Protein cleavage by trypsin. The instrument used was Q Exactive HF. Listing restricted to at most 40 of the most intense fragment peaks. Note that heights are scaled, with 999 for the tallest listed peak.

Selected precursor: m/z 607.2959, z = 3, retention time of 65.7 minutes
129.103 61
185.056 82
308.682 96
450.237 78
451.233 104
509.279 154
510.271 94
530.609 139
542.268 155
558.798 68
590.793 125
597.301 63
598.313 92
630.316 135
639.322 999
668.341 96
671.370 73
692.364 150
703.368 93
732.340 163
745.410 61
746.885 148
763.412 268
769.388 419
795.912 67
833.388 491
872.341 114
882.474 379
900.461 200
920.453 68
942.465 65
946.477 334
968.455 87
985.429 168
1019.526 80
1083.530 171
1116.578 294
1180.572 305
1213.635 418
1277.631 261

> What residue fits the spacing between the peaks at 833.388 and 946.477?
The match is leucine or isoleucine (L/I): gap 113.089, residue mass 113.084.

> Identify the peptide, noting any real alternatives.
DDPSKPPHLTAFM[Oxidation]GYK 0.99

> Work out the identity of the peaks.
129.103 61 y1-H2O
185.056 82 ?
308.682 96 ?
450.237 78 y4-CH4SO
451.233 104 ?
509.279 154 ?
510.271 94 y9-CH4SO(2+)
530.609 139 y14(3+)
542.268 155 y9(2+)
558.798 68 y10-CH4SO(2+)
590.793 125 y10(2+)
597.301 63 y5-CH4SO
598.313 92 ?
630.316 135 y11-H2O(2+)
639.322 999 y11(2+)
668.341 96 y6-CH4SO
671.370 73 y12-CH4SO(2+)
692.364 150 ?
703.368 93 y12(2+)
732.340 163 y6
745.410 61 ?
746.885 148 y13(2+)
763.412 268 ?
769.388 419 y7-CH4SO
795.912 67 ?
833.388 491 y7
872.341 114 ?
882.474 379 y8-CH4SO
900.461 200 ?
920.453 68 ?
942.465 65 ?
946.477 334 y8
968.455 87 ?
985.429 168 ?
1019.526 80 y9-CH4SO
1083.530 171 y9
1116.578 294 y10-CH4SO
1180.572 305 y10
1213.635 418 y11-CH4SO
1277.631 261 y11